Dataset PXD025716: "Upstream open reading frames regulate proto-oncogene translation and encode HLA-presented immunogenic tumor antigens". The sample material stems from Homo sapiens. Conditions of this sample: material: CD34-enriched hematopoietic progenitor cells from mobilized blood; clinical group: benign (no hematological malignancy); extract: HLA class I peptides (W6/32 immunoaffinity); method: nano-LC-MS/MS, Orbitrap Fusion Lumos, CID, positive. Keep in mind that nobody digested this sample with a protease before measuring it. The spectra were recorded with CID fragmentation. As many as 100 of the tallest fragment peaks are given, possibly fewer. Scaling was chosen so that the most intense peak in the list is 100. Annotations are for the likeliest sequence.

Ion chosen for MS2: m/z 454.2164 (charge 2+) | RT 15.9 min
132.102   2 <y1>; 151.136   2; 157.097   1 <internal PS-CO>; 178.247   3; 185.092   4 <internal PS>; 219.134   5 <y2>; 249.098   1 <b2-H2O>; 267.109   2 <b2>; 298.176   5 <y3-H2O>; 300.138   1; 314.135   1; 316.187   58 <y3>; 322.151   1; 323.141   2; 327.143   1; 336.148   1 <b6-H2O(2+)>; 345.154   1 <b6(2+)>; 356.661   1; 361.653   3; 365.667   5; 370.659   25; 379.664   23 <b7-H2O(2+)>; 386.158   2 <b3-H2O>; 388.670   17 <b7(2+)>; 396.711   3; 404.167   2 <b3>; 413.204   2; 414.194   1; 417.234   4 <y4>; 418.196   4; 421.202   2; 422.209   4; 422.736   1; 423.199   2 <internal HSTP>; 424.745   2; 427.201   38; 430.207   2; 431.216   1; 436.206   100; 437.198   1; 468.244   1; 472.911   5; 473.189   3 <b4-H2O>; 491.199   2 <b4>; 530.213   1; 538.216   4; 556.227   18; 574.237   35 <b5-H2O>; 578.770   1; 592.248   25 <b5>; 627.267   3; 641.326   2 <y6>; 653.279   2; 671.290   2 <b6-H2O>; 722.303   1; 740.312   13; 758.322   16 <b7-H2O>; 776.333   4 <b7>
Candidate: EHHSTPSL
Certainty: 99%
Runners-up: none found
PTMs: none; Formula: C38H58N12O14; Calculated mass: 906.4195 Da; Mass error: -1.4 ppm; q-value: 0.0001